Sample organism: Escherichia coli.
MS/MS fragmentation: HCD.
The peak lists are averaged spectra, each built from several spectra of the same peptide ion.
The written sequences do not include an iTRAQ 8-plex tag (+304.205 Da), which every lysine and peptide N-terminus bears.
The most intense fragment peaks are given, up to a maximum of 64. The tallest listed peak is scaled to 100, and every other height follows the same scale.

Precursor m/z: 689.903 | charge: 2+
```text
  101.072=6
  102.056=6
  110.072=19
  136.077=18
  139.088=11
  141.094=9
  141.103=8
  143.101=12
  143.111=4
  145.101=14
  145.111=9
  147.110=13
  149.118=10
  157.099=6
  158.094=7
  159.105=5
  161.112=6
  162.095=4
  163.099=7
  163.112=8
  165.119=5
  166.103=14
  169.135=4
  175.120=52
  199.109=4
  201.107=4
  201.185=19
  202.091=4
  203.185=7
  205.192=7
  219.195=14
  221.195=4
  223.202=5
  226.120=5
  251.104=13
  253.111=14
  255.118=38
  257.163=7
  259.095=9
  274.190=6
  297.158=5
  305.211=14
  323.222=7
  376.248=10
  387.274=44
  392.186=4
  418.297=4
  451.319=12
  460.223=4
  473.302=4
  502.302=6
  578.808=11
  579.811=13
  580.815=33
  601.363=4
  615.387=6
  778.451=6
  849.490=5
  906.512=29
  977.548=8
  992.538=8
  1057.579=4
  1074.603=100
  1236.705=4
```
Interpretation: PAGAYLDIVR
P(correct): 99%
Modified residues: only the fixed ones; Elemental formula: C56[13C]7H103N16[15N]O17; Backbone bonds with an ion: 9 of 9; Source protein: Delta-aminolevulinic acid dehydratase (hemB, P0ACB2); Location: 248-257; Organism: Escherichia coli
Ion assignments:
```text
  101.072=6 = unknown
  102.056=6 = unknown
  110.072=19 = unknown
  136.077=18 = Y immonium
  139.088=11 = unknown
  141.094=9 = unknown
  141.103=8 = unknown
  143.101=12 = unknown
  143.111=4 = unknown
  145.101=14 = unknown
  145.111=9 = unknown
  147.110=13 = unknown
  149.118=10 = unknown
  157.099=6 = unknown
  158.094=7 = y1-NH3
  159.105=5 = unknown
  161.112=6 = unknown
  162.095=4 = unknown
  163.099=7 = unknown
  163.112=8 = unknown
  165.119=5 = unknown
  166.103=14 = unknown
  169.135=4 = unknown
  175.120=52 = y1
  199.109=4 = unknown
  201.107=4 = unknown
  201.185=19 = unknown
  202.091=4 = unknown
  203.185=7 = unknown
  205.192=7 = unknown
  219.195=14 = unknown
  221.195=4 = unknown
  223.202=5 = unknown
  226.120=5 = unknown
  251.104=13 = unknown
  253.111=14 = unknown
  255.118=38 = unknown
  257.163=7 = y2-NH3
  259.095=9 = unknown
  274.190=6 = y2
  297.158=5 = unknown
  305.211=14 = whole tag
  323.222=7 = unknown
  376.248=10 = unknown
  387.274=44 = y3
  392.186=4 = int YLD
  418.297=4 = unknown
  451.319=12 = unknown
  460.223=4 = unknown
  473.302=4 = b2
  502.302=6 = y4
  578.808=11 = unknown
  579.811=13 = unknown
  580.815=33 = unknown
  601.363=4 = b4
  615.387=6 = y5
  778.451=6 = y6
  849.490=5 = y7
  906.512=29 = y8
  977.548=8 = y9
  992.538=8 = b7
  1057.579=4 = unknown
  1074.603=100 = unknown
  1236.705=4 = unknown
```